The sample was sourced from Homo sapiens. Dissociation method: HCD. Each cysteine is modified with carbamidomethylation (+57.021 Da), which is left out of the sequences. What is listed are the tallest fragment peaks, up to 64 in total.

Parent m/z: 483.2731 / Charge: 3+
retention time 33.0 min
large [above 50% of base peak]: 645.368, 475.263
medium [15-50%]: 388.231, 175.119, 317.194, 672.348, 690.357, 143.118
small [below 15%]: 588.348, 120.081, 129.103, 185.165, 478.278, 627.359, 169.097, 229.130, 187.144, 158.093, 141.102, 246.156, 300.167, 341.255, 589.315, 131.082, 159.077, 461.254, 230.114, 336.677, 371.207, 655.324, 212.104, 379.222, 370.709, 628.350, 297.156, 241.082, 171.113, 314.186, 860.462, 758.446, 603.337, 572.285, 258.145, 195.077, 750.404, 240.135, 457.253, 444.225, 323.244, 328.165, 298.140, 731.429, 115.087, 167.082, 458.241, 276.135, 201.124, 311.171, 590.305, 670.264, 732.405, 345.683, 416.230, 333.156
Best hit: KANFQTIGLSAAAR
Confidence: very strong
Precursor error: +2.2 ppm
Cleavages seen: 11 of 13
From protein: Intestinal-type alkaline phosphatase (ALPI, P09923)
Location: 123-136
Observed mass: 1446.797 Da
Order not shown by the fragments: K1-N3
Fragment annotation: 120.081 (immonium F), 131.082 (internal SA-CO), 143.118 (internal IG-CO), 158.093 (y1-NH3), 159.077 (internal SA), 171.113 (internal IG), 175.119 (y1), 201.124 (internal LS), 212.104 (internal QT-H2O), 229.130 (y2-NH3), 230.114 (internal QT), 240.135 (internal GLS-H2O), 246.156 (y2), 258.145 (internal GLS), 276.135 (internal FQ), 297.156 (b3-NH3), 300.167 (y3-NH3), 314.186 (b3), 317.194 (y3), 333.156 (internal ANF), 336.677 (b6-H2O^2), 345.683 (b6^2), 371.207 (y4-NH3), 388.231 (y4), 444.225 (b4-NH3), 457.253 (y5-H2O), 458.241 (y5-NH3), 461.254 (b4), 475.263 (y5), 572.285 (b5-NH3), 588.348 (y6), 589.315 (b5), 627.359 (y7-H2O), 645.368 (y7), 672.348 (b6-H2O), 690.357 (b6), 860.462 (b8)